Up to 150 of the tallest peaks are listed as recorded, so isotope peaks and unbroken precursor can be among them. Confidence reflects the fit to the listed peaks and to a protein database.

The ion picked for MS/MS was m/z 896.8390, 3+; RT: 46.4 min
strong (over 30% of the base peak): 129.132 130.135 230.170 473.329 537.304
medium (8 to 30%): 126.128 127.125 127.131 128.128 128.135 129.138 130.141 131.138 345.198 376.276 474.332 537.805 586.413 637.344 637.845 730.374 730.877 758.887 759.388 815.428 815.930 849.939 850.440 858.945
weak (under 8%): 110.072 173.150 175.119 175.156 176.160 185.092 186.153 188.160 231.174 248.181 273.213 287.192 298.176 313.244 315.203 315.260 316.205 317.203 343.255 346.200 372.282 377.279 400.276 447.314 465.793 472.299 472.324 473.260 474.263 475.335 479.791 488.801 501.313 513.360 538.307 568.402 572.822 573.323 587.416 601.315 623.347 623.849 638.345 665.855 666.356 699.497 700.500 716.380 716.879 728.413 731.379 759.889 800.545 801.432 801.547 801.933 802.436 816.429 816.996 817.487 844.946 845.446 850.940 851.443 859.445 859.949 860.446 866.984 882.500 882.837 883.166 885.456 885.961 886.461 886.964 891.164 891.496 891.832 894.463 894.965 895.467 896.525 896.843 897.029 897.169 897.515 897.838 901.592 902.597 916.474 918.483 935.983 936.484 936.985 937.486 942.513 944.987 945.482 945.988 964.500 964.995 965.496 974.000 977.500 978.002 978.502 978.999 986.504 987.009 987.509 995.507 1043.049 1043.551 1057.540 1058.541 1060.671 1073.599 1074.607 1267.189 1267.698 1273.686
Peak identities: y_1 (376.276); y_2 (473.329); y_3 (586.413); y_4 (699.497); y_5 (800.545); y_6 (901.592); b_1 (345.198); b_2 (473.260); b_3 (601.315); b_4++ (479.791); b_5 (1073.599); b_5++ (537.304); b_6++ (572.822); b_7 (1273.686); b_7++ (637.344); b_8++ (665.855); b_9++ (730.374); b_10++ (758.887); b_11++ (815.428); b_12++ (858.945); b_13++ (894.463); b_14++ (944.987); b_15++ (995.507); y_3-H2O (568.402); b_12-H2O++ (849.939); b_13-H2O++ (885.456); b_14-H2O++ (935.983); b_15-H2O++ (986.504); b_16-H2O++ (1043.049); a_1 (317.203); parent-NH3+++ (891.164); parent+++ (896.843); tag ion (230.170); tag reporter (126.128); tag reporter (127.125); tag reporter (127.131); tag reporter (128.128); tag reporter (128.135); tag reporter (129.132); tag reporter (129.138); tag reporter (130.135); tag reporter (130.141); tag reporter (131.138); tag ion 13C (231.174); b_1 13C (346.200); y_1 13C (377.279); b_2 13C (474.263); y_2 13C (474.332); y_2 13C2 (475.335); b_5++ 13C (537.805); b_5++ 13C2 (538.307); b_6++ 13C (573.323); y_3 13C (587.416); b_7++ 13C (637.845); b_7++ 13C2 (638.345); b_8++ 13C (666.356); y_4 13C (700.500); b_9++ 13C (730.877); b_9++ 13C2 (731.379); b_10++ 13C (759.388); b_10++ 13C2 (759.889); y_5 13C (801.547); b_11++ 13C (815.930); b_11++ 13C2 (816.429); b_12-H2O++ 13C (850.440); b_12-H2O++ 13C2 (850.940); b_12-H2O++ 13C3 (851.443); b_12++ 13C (859.445); b_12++ 13C2 (859.949); b_12++ 13C3 (860.446); b_13-H2O++ 13C (885.961); b_13-H2O++ 13C2 (886.461); b_13-H2O++ 13C3 (886.964); parent-NH3+++ 13C (891.496); parent-NH3+++ 13C2 (891.832); b_13++ 13C (894.965); b_13++ 13C2 (895.467); y_6 13C (902.597); b_14-H2O++ 13C (936.484); b_14-H2O++ 13C2 (936.985); b_14-H2O++ 13C3 (937.486); b_14++ 13C (945.482); b_14++ 13C2 (945.988); b_15-H2O++ 13C (987.009); b_15-H2O++ 13C2 (987.509); b_16-H2O++ 13C (1043.551); b_5 13C (1074.607)
Interpretation: (+229.16)-DQQK(+229.16)DAEGEGLSATTLLPK(+229.16), near certain
PTMs: a TMT 6/10/11-plex tag on the N-terminus, a TMT 6/10/11-plex tag on K4 and a TMT 6/10/11-plex tag on K19
Chemical formula: C108[13C]12H201N26[15N]3O39
Monoisotopic mass: 2687.4950 Da
Precursor mass error: +0.1 ppm
Cleavages seen: 18 of 18
Organism: Mus musculus
Neutral mass: 2687.495 Da
Stretches of unproven order: none

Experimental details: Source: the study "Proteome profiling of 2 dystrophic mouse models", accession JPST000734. organism=Mus musculus. Digestion protease: trypsin. Instrument: Q Exactive, HCD.